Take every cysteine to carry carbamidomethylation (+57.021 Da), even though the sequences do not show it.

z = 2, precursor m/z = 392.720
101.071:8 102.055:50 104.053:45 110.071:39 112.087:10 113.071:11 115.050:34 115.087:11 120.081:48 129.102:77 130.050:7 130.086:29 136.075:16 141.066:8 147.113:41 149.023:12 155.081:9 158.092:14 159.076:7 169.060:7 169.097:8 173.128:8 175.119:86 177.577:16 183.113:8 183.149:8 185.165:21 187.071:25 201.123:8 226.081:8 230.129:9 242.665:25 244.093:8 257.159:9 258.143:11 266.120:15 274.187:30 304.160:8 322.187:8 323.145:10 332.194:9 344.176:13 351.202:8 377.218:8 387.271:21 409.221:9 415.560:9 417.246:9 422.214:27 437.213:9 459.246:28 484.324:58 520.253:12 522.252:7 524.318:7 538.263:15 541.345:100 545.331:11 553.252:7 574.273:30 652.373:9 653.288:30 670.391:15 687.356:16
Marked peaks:
175.12	y1
274.19	y2
387.27	y3
484.32	y4
242.67	y4^2
541.35	y5
670.39	y6
115.05	b2
244.09	b3
158.09	y1-NH3
257.16	y2-NH3
524.32	y5-NH3
652.37	y6-H2O
226.08	b3-H2O
102.06	imm. E
112.09	imm. R-NH3
Assignment: GGEGPLVR [almost certain, 99%]
PTMs: none
Chemical formula: C33H57N11O11
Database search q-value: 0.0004
Protein match: Inositol 1,4,5-trisphosphate-gated calcium channel ITPR3 (ITPR3, Q14573)
Protein positions: 530-537
Species: Homo sapiens
Precursor neutral mass: 783.425 Da

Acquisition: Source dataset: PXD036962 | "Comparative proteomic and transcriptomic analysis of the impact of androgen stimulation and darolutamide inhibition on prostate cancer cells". Biological source: Homo sapiens. Digestion of the proteins employed trypsin. Spectra from Q Exactive Plus, fragmentation method HCD.